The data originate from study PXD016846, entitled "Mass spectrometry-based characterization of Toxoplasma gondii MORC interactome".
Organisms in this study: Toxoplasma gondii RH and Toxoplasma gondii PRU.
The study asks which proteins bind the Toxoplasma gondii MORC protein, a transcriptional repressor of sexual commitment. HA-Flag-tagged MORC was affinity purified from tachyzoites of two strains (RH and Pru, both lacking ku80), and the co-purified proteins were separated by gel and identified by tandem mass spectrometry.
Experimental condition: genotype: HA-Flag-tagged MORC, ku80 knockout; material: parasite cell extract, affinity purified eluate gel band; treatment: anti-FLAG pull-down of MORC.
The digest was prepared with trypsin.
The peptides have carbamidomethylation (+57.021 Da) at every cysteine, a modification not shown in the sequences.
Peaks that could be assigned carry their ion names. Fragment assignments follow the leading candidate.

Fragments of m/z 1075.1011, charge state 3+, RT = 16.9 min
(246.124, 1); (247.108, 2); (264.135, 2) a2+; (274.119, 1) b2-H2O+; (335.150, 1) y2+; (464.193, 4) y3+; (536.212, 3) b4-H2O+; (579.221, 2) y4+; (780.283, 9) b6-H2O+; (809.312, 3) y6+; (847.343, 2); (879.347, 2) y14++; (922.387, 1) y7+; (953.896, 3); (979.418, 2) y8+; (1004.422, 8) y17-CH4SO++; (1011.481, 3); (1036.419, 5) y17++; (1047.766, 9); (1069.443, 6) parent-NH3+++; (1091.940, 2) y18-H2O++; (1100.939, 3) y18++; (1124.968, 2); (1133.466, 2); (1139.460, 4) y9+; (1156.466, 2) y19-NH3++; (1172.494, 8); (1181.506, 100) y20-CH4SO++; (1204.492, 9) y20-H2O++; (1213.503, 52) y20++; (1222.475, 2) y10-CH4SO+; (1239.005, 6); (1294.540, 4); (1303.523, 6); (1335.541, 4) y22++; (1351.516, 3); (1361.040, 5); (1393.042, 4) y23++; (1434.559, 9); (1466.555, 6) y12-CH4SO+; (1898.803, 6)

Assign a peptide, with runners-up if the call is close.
{"QYFDEDPQETNVARDEM[+15.9949]CGLTEDECR": 0.99}